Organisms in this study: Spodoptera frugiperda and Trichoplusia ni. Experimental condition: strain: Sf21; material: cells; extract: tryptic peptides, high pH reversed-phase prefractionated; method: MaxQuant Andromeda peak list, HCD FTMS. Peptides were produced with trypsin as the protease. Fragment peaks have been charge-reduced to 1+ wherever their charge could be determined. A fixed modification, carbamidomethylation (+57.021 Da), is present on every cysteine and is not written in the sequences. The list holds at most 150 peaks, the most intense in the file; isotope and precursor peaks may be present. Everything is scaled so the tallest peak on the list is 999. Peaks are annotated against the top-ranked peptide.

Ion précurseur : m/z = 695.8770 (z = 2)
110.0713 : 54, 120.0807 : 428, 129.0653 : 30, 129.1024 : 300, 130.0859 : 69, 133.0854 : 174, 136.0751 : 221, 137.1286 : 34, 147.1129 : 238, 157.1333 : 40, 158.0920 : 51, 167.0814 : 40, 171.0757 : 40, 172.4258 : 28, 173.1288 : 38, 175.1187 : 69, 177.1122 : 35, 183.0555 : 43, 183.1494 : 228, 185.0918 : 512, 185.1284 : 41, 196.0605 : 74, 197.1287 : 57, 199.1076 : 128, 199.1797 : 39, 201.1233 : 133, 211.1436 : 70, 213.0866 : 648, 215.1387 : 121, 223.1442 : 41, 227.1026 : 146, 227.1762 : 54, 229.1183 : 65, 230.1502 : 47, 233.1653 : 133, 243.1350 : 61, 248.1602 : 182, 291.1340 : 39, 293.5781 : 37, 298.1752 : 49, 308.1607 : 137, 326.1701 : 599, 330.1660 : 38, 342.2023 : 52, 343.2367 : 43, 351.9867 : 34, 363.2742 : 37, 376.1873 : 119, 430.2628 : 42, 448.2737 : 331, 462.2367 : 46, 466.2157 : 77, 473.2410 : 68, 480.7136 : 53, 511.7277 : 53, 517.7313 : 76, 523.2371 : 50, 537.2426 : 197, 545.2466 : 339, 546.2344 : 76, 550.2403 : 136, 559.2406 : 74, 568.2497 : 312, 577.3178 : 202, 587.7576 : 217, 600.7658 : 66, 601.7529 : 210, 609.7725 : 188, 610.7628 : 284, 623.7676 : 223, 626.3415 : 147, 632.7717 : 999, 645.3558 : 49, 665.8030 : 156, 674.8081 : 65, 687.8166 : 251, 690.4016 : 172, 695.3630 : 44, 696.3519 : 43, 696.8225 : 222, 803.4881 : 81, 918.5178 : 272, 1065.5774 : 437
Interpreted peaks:
- 147.1129: y1 +K
- 248.1602: y2 +T
- 448.2737: y4 +SL
- 577.3178: y5 +E
- 690.4016: y6 +L
- 803.4881: y7 +I
- 918.5178: y8 +D
- 1065.5774: y9 +F
- 213.0866: b2 +DP
- 326.1701: b3 +L
- 473.2410: b4 +F
- 129.1024: y1-H2O
- 130.0859: y1-NH3
- 230.1502: y2-H2O
- 343.2367: y3-H2O
- 430.2628: y4-H2O
- 308.1607: b3-H2O
- 185.0918: a2
- 298.1752: a3
- 330.1660: internal-LES
- 342.2023: internal-DIL
- 376.1873: internal-LFD
- 120.0807: imm(F)
Putative peptide: DPLFDILESLTK
Est. probability: 0.99
Molecular formula: C64H103N13O21 | Calculated monoisotopic mass: 1389.7391 Da | Backbone bonds with an ion: 9 of 11 | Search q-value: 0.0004 | Taxon: Spodoptera frugiperda